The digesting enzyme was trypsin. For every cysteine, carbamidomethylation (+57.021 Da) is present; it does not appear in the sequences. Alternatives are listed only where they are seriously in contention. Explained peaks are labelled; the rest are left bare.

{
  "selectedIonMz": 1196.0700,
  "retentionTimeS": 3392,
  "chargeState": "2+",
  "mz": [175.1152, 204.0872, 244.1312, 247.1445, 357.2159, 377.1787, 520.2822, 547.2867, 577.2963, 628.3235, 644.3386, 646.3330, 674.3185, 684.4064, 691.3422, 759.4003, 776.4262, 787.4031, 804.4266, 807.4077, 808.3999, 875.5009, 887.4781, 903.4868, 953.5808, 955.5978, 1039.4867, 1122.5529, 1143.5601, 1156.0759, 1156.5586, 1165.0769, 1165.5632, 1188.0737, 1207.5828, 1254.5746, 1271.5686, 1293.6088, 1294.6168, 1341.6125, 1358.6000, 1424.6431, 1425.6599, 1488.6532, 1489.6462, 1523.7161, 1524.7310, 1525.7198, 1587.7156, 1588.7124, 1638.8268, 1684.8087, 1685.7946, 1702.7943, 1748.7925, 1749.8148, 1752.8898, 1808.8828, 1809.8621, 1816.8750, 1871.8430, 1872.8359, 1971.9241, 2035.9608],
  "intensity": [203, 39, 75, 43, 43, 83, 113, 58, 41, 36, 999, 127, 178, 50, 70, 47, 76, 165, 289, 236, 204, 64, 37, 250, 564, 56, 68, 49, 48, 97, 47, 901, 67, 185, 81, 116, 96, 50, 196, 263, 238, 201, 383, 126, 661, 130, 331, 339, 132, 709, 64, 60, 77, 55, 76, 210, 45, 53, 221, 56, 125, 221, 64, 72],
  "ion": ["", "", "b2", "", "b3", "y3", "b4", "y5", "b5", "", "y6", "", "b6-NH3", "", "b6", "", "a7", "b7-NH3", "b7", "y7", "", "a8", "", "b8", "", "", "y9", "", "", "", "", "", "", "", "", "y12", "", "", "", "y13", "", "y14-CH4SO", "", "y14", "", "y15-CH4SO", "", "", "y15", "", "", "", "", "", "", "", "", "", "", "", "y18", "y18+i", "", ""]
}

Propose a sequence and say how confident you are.
KDLYGNIVM[Oxidation]SGGTTMYPGLSDR (very strong, 99%)

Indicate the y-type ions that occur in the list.
y3, y5, y6, y7, y9, y12, y13, y14, y15 and y18.

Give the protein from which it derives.
Actin (SMACR_04416, A0A8S8ZT67), residues 291 to 312 (shared; other genes: 1).